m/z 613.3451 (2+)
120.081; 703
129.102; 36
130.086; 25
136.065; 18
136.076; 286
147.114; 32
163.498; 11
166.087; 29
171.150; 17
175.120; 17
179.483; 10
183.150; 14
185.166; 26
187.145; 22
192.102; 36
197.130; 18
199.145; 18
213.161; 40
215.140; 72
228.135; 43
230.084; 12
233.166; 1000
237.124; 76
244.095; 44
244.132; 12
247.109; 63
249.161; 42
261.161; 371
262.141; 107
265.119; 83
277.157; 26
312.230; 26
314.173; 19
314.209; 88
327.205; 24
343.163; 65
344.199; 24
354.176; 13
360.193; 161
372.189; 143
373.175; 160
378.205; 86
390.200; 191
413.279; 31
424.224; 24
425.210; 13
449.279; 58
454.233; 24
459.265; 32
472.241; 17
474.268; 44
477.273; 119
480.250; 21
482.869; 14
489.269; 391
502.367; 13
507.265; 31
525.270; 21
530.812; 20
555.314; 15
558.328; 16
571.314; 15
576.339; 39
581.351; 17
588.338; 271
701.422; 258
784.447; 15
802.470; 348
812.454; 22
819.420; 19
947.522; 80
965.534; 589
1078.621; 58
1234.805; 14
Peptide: FLYTLVVQDK
Chance of being right: 99%
Competing matches: none in contention
Elemental formula: C59H92N12O16 | Precursor error: +0.2 ppm | Protein match: Large ribosomal subunit protein eL38 (RpL38, Q9W5N2) | Residues: 41-50
Ions assigned:
- y1, 147.114
- y2, 262.141
- y3, 390.200
- y4, 489.269
- y5, 588.338
- y6, 701.422
- y7, 802.470
- y8, 965.534
- y9, 1078.621
- b2, 261.161
- b3, 424.224
- b4, 525.270
- y1-H2O, 129.102
- y1-NH3, 130.086
- y2-H2O, 244.132
- y3-H2O, 372.189
- y3-NH3, 373.175
- y4-NH3, 472.241
- y5-NH3, 571.314
- y8-H2O^2+, 474.268
- y9-H2O^2+, 530.812
- b4-H2O, 507.265
- b8-NH3, 947.522
- a2, 233.166
- int(VV-CO), 171.150
- int(LV-CO), 185.166
- int(TL-CO), 187.145
- int(TL-H2O), 197.130
- int(VV), 199.145
- int(LV), 213.161
- int(TL), 215.140
- int(VQ), 228.135
- int(YT-CO), 237.124
- int(QD), 244.095
- int(YT-H2O), 247.109
- int(LY-CO), 249.161
- int(YT), 265.119
- int(LY), 277.157
- int(LVV), 312.230
- int(TLV), 314.209
- int(VVQ), 327.205
- int(VQD), 343.163
- int(LYT-H2O), 360.193
- int(LYT), 378.205
- int(TLVV), 413.279
- int(YTLV), 477.273
- imm F, 120.081
- imm Y, 136.076

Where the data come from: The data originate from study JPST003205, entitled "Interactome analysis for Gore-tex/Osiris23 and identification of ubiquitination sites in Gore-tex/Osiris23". organism=Drosophila melanogaster. Experimental condition: strain: Schneider 2 (S2) cells; material: cultured cells; medium: Sf-900II serum-free medium. Enzyme: trypsin.